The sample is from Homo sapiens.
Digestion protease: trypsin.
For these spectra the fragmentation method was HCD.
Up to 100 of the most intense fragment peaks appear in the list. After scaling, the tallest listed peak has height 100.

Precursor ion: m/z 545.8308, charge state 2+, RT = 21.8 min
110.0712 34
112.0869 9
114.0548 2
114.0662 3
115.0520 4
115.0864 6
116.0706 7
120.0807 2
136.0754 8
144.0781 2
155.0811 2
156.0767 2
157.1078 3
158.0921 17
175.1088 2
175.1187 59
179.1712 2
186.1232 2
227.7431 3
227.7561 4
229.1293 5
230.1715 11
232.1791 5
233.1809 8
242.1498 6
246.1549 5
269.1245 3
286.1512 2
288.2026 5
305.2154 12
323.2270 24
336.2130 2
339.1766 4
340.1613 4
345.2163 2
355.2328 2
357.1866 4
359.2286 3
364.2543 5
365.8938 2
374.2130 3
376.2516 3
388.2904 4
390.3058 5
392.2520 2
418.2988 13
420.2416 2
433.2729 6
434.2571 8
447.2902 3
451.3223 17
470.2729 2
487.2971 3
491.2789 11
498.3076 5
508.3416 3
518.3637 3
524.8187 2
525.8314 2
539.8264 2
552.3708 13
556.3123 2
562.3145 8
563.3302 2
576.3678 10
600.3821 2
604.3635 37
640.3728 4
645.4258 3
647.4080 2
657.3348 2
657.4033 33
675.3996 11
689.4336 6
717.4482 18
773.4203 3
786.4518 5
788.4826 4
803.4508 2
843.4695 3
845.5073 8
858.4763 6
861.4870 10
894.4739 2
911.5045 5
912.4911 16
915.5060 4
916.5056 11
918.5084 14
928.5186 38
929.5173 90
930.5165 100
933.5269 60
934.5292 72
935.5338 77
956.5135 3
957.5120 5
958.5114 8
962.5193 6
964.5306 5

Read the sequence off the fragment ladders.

At charge 2+, a precursor m/z of 545.8308 gives a neutral mass of 1089.647 Da.

y fragments, read from the C-terminus, starting with one water and one proton (19.018):
y1 175.1187: +156.1009 = R
y2 246.1549: +71.0362 = A
y3 374.2130: +128.0581 = Q
y4 487.2971: +113.0841 = L/I
y5 600.3821: +113.0850 = L/I
y6 657.4033: +57.0212 = G
Taking the last y ion from MH+ leaves 433.25 = E with the terminal +304.21

b series, N-terminal residue first, counted from a proton (1.007):
b1 434.2571: +433.2498 = E with the terminal +304.21
b2 491.2789: +57.0218 = G
b3 604.3635: +113.0846 = L/I
b4 717.4482: +113.0847 = L/I
b5 845.5073: +128.0591 = Q
How far from the last b ion to MH+ minus water? 227.14 = a gap (could be A + R, or L/I + N, or Q + V, in either order)

So the match is (tmtpro)-EGLIQAR, and its mass works out to 1089.647 Da. Telling L from I takes more than these masses.

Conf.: high, 99%
Peak labels: y1 +R (175.1187); y2 +A (246.1549); y3 +Q (374.2130); y4 +I (487.2971); y5 +L (600.3821); y6 +G (657.4033); b1 +(tmtpro)-E (434.2571); b2 +G (491.2789); b3 +L (604.3635); b4 +I (717.4482); b5 +Q (845.5073); y1-H2O (157.1078); y1-NH3 (158.0921); y2-NH3 (229.1293); y3-NH3 (357.1866); y4-NH3 (470.2729); y6-NH3 (640.3728); a3 (576.3678); int LIQ (355.2328); immonium R-NH3 (112.0869); cleaved tag (305.2154)